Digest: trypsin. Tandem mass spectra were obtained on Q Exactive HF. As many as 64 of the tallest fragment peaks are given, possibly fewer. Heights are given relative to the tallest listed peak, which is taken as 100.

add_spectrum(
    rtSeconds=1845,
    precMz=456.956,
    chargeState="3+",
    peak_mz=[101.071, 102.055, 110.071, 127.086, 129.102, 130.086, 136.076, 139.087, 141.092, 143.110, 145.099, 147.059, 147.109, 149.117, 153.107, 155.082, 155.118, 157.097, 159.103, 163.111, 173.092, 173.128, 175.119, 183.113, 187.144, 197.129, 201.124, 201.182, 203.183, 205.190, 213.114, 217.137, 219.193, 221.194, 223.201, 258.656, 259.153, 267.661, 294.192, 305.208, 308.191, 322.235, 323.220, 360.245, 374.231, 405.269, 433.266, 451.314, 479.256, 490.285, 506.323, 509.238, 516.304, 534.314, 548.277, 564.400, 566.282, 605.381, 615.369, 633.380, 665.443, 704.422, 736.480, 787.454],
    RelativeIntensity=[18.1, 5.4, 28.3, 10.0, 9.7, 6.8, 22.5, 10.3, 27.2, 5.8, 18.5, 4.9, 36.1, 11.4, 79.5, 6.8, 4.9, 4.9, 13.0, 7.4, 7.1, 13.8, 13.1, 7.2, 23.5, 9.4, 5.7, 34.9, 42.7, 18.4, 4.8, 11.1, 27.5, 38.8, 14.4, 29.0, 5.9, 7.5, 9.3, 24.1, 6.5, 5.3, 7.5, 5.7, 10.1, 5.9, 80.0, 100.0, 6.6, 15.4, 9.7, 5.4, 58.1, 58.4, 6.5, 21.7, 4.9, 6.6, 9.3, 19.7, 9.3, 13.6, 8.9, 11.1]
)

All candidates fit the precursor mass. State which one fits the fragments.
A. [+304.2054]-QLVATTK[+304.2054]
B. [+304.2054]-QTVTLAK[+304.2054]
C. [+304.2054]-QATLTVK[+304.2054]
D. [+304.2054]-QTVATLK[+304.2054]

[+304.2054]-QTVATLK[+304.2054], listed as D. Match counts for b and y ions: 2 for A, 5 for B, 2 for C and 8 for D.

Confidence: 99%
Peak annotations:
451.314 → y1+
433.266 → b1+
534.314 → b2+
516.304 → b2-H2O+
305.208 → whole tag
564.400 → y2+
633.380 → b3+
101.071 → immonium Q
704.422 → b4+
787.454 → b5-H2O+
506.323 → a2+
615.369 → b3-H2O+
665.443 → y3+
736.480 → y4+
605.381 → a3+
405.269 → a1+